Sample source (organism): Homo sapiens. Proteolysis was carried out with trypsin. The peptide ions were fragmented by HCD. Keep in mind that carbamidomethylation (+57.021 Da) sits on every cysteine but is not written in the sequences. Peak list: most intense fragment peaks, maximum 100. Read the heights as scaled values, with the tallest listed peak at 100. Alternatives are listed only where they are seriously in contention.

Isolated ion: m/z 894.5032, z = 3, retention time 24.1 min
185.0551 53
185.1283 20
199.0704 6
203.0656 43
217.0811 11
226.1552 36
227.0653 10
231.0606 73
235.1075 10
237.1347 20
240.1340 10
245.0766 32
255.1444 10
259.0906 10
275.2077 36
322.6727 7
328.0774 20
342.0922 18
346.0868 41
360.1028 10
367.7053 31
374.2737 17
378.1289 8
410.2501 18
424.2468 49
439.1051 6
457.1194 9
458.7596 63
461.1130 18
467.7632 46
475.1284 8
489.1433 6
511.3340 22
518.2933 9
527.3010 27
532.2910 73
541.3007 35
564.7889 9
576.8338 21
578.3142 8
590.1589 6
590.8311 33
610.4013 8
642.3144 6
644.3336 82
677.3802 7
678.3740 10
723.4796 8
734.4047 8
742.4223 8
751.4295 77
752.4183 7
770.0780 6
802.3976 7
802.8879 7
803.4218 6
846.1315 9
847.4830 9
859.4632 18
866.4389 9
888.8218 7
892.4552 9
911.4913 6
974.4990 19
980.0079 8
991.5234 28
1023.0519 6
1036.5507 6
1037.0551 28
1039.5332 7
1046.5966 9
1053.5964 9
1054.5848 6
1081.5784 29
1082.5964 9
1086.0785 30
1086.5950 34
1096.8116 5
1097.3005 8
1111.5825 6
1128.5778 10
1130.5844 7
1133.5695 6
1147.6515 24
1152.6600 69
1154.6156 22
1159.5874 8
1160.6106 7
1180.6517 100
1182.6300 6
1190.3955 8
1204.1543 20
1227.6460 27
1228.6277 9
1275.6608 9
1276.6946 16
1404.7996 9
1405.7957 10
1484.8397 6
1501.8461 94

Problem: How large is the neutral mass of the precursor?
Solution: 2680.488 Da, obtained as 3 × (m/z − 1.00728).

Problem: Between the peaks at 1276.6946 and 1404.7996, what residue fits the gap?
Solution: Observed difference: 128.1050. Matching residue: lysine (K). Residue mass: 128.0950.

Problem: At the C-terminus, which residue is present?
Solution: That is lysine (K).

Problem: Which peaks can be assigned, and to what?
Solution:
mz,ion
226.1552,int(PK)
235.1075,int(SF)
237.1347,int(HV)
275.2077,y2
367.7053,b7^2
374.2737,y3
424.2468,b8^2
458.7596,b9-H2O^2
467.7632,b9^2
511.3340,y4
532.2910,b10-H2O^2
541.3007,b10^2
578.3142,b5
590.8311,b11^2
610.4013,y5
677.3802,b6
723.4796,y6
734.4047,b7
742.4223,y13-H2O^2
751.4295,y13^2
847.4830,b8
888.8218,prec-NH3^3
911.4913,b17^2
980.0079,b18^2
1036.5507,b19^2
1046.5966,y9
1053.5964,a10
1081.5784,b10
1086.0785,b20^2
1147.6515,y10
1152.6600,a11
1154.6156,b21^2
1180.6517,b11
1204.1543,b22^2
1276.6946,y11
1404.7996,y12
1405.7957,b13
1501.8461,y13

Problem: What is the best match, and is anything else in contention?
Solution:
1. LRNGHVGISFVPKETGEHLVHVKK - very high, 99%

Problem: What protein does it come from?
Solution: Filamin-A (FLNA, P21333), residues 2002 to 2025.

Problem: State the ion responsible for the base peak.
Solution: The annotation at m/z 1180.6517 is b11, which stands for the first 11 residues (LRNGHVGISFV), charge 1+.